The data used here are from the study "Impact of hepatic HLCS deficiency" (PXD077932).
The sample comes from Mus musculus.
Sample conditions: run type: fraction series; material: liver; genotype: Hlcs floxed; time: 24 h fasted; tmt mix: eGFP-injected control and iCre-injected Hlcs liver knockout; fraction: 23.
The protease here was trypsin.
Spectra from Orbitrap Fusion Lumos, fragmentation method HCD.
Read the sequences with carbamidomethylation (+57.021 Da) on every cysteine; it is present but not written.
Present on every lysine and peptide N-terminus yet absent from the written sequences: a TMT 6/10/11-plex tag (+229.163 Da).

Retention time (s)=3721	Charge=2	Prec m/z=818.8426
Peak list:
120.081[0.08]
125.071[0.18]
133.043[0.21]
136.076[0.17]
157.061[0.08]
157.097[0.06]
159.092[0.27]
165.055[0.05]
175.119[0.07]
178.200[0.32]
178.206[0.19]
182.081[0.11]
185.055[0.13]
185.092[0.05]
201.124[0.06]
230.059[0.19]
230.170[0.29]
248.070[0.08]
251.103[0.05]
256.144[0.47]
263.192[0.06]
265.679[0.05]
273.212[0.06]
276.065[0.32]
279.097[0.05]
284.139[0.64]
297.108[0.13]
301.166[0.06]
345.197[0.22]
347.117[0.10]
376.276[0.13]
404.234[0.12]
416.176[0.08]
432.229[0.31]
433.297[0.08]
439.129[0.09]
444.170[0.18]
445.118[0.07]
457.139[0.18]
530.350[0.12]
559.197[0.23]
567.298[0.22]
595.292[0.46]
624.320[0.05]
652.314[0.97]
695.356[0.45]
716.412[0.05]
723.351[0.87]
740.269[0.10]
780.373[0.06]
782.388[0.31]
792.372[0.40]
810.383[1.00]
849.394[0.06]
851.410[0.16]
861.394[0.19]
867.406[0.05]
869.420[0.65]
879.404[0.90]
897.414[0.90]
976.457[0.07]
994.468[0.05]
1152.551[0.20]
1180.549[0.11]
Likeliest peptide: DSYGASSPWCDY
Match confidence: 0.99
Matched intensity: 82%; Bonds covered: 11 of 11; Source protein: Glycogen debranching enzyme (Agl, F8VPN4); Organism: Mus musculus; Peptide ends: one end was not made by the enzyme
Annotation: 810.383 -> b6+ | 652.314 -> b4+ | 897.414 -> b7+ | 879.404 -> b7-H2O+ | 723.351 -> b5+ | 869.420 -> a7+ | 284.139 -> internal PW | 256.144 -> internal PW-CO | 595.292 -> b3+ | 695.356 -> a5+ | 792.372 -> b6-H2O+ | 276.065 -> internal CD | 432.229 -> b2+ | 782.388 -> a6+ | 230.170 -> cleaved tag | 159.092 -> immonium W | 559.197 -> internal PWCD | 345.197 -> b1+ | 567.298 -> a3+ | 133.043 -> immonium C(cam) | 1152.551 -> a9+ | 457.139 -> y3+ | 444.170 -> internal PWC | 136.076 -> immonium Y | 297.108 -> y2+ | 404.234 -> a2+ | 1180.549 -> b9+ | 182.081 -> y1+ | 347.117 -> internal WC | 740.269 -> y5+ | 439.129 -> y3-H2O+ | 248.070 -> internal CD-CO | 976.457 -> b8-H2O+ | 157.097 -> internal SP-CO | 185.092 -> internal SP | 251.103 -> internal SY | 279.097 -> y2-H2O+ | 624.320 -> a4+ | 994.468 -> b8+